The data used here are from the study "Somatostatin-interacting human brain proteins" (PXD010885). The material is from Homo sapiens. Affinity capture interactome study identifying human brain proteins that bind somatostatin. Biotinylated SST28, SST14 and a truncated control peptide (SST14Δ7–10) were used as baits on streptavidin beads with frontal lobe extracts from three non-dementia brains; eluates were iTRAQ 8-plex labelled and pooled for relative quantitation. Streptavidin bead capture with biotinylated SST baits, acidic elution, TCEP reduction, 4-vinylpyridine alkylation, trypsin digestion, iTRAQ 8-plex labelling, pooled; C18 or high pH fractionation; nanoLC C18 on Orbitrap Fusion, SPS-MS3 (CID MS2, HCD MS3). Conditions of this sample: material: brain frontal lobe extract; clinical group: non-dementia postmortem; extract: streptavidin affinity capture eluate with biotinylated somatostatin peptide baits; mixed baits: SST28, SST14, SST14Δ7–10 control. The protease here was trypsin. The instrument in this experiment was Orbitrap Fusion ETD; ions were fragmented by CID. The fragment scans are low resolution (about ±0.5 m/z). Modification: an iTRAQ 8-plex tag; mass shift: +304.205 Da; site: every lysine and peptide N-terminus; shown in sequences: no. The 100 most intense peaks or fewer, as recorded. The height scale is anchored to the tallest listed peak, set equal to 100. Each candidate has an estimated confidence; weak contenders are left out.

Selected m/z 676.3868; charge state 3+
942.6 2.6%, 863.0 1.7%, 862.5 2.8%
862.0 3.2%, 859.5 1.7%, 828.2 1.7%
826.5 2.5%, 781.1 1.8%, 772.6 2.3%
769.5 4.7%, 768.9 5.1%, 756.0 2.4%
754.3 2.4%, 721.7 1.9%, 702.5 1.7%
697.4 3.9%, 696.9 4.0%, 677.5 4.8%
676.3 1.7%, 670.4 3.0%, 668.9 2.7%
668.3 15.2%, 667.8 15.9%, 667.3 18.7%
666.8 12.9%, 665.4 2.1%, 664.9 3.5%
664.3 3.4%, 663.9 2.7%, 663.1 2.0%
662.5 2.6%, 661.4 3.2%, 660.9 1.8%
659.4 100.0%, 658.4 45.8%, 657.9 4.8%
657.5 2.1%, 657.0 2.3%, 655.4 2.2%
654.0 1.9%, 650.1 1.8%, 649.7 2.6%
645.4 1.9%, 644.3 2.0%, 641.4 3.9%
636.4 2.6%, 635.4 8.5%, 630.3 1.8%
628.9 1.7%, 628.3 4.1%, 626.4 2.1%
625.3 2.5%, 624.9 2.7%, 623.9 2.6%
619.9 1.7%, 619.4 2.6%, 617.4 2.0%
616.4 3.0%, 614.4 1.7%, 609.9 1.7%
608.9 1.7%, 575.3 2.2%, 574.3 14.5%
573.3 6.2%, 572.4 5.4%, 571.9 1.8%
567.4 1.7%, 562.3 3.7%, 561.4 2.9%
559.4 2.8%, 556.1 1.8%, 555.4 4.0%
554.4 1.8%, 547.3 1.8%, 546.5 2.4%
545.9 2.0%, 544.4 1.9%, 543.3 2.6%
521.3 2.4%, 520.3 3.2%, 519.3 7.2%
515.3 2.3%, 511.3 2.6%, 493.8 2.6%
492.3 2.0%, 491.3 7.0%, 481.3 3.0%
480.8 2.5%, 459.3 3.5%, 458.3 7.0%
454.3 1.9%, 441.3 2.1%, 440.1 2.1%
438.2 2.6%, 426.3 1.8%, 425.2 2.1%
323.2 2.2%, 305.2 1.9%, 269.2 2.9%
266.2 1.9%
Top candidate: AN(deam)GTTVHVGIHPSK
How sure: likely
Not ruled out: none close
Precursor neutral mass: 2026.139 Da
Interpreted peaks: y3 = 635.4, y4 = 772.6, y6 = 942.6, b2 = 491.3, b2 M+1 = 492.3, y3 M+1 = 636.4